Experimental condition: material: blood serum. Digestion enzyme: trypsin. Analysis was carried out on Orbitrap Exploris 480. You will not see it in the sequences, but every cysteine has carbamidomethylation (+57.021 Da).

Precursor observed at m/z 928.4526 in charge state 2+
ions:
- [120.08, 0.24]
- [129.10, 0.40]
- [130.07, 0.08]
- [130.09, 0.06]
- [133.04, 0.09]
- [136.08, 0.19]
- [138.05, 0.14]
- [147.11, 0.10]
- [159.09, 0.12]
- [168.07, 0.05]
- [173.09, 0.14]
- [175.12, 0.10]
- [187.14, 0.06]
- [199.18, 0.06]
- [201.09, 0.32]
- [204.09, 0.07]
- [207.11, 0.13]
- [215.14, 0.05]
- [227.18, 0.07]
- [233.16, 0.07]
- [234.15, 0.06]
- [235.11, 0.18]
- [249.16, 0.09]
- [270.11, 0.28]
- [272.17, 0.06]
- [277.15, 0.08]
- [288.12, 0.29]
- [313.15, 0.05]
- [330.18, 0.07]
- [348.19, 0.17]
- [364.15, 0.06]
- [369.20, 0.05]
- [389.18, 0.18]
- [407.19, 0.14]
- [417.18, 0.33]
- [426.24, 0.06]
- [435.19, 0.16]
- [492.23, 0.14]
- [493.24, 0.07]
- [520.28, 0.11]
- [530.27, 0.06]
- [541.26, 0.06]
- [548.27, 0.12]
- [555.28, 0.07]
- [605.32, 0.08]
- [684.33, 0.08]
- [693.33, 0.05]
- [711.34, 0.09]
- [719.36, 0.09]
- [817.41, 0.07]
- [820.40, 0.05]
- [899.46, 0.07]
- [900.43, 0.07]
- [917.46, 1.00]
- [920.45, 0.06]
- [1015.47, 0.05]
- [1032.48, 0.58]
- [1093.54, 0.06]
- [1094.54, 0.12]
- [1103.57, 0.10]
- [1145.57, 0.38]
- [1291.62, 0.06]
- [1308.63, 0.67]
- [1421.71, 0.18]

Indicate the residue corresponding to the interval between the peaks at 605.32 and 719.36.
With a residue mass of 114.04, asparagine (N) matches the gap of 114.04.

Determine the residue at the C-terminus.
Lysine, K.

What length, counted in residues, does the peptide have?
16 residues long.

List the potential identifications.
AQ[Deamidated]SFIYIDPTNIEESK 98%

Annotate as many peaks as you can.
y1 (147.11) | y2 (234.15) | y4 (492.23) | y5 (605.32) | y6 (719.36) | y7 (820.40) | y8 (917.46) | y9 (1032.48) | y10 (1145.57) | y11 (1308.63) | y12 (1421.71) | b2 (201.09) | b3 (288.12) | b4 (435.19) | b5 (548.27) | b6 (711.34) | y1-H2O (129.10) | y1-NH3 (130.09) | y8-NH3 (900.43) | y9-NH3 (1015.47) | b3-H2O (270.11) | b4-H2O (417.18) | b5-H2O (530.27) | b6-H2O (693.33) | a2 (173.09) | a4 (407.19) | a5 (520.28) | internal SF-CO (207.11) | internal SF (235.11) | internal IY-CO (249.16) | internal IY (277.15) | internal PTN (313.15) | internal SFI-H2O (330.18) | internal SFI (348.19) | internal Q[Deamidated]SF (364.15) | internal PTNI (426.24) | internal PTNIE (555.28) | imm F (120.08) | imm Y (136.08)

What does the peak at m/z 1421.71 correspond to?
m/z 1421.71 is labelled y12, which refers to the last 12 residues (IYIDPTNIEESK), charge 1+.

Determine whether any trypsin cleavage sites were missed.
There are none.